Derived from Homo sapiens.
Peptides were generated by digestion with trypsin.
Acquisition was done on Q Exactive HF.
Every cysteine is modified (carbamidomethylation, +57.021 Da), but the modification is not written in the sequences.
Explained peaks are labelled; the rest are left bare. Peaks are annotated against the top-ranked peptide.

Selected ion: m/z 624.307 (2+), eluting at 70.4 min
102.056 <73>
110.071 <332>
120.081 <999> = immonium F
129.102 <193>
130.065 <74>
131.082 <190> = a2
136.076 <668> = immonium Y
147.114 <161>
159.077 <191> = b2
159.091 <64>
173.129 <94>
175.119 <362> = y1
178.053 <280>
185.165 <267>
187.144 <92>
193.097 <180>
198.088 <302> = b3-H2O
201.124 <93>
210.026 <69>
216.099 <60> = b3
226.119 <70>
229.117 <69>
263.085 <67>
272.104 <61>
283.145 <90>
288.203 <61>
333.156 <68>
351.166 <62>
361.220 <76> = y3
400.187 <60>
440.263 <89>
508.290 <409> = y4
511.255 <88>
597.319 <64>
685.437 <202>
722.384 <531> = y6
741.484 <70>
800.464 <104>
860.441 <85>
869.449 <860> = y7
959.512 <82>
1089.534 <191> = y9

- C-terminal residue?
  R = arginine.

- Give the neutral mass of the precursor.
  1246.599 Da. Working: subtract the proton mass 1.00728 from the m/z, then multiply by 2.

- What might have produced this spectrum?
  GTGYFVDFSVR
Conf.: high, 99%
Next best: none

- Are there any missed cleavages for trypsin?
  There are none.

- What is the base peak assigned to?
  m/z 120.081 is labelled immonium F, which refers to the immonium ion of phenylalanine.